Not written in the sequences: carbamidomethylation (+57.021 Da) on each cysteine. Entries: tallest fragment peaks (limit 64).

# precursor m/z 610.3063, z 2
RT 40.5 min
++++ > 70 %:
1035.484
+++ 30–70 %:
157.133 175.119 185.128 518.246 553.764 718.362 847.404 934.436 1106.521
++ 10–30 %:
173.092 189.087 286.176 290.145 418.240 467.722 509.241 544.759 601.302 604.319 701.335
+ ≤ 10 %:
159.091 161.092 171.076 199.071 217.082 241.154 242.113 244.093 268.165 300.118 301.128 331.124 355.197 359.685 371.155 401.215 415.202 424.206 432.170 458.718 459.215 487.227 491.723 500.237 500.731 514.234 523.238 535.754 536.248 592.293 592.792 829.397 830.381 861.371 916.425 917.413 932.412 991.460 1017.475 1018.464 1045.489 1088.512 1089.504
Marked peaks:
- y1, 175.119
- y2, 290.145
- y3, 418.240
- y4, 604.319
- y5, 718.362
- y5^2+, 359.685
- y6, 847.404
- y6^2+, 424.206
- y7, 934.436
- y7^2+, 467.722
- y8, 1035.484
- y8^2+, 518.246
- y9, 1106.521
- y9^2+, 553.764
- b2, 185.128
- b3, 286.176
- b9, 1045.489
- y3-NH3, 401.215
- y5-NH3, 701.335
- y6-H2O, 829.397
- y6-NH3, 830.381
- y6-H2O^2+, 415.202
- y7-H2O, 916.425
- y7-NH3, 917.413
- y7-H2O^2+, 458.718
- y8-H2O, 1017.475
- y8-NH3, 1018.464
- y8-H2O^2+, 509.241
- y9-H2O, 1088.512
- y9-NH3, 1089.504
- y9-H2O^2+, 544.759
- b3-H2O, 268.165
- b4-H2O, 355.197
- a2, 157.133
- precursor-H2O^2+, 601.302
- int. TS-CO, 161.092
- int. TS-H2O, 171.076
- int. AT, 173.092
- int. TS, 189.087
- int. SE-H2O, 199.071
- int. SE, 217.082
- int. EN, 244.093
- int. NW, 301.128
- int. SEN, 331.124
- int. TSEN, 432.170
- imm W, 159.091
- y7-H2O^2+ M+1, 459.215
Leading candidate: IATSENWKDR
Confidence: confident
PTMs: none | Theoretical neutral mass: 1218.5993 Da | Explained intensity: 93% | Cleavages seen: 9 of 9 | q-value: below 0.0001 | Protein match: Single-stranded DNA-binding protein (ssb, Q5LSX7) | Protein positions: 34-43 | Protein's organism: Ruegeria pomeroyi | Observed mass: 1218.598 Da | Order not shown by the fragments: none

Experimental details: Organisms in this study: Alteromonas macleodii and Ruegeria pomeroyi DSS-3. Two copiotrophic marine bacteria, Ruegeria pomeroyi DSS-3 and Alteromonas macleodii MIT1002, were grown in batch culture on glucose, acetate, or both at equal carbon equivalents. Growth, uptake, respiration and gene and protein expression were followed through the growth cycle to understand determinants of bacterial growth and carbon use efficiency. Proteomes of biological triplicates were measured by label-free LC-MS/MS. For digestion, trypsin was used. The instrument was Orbitrap Fusion.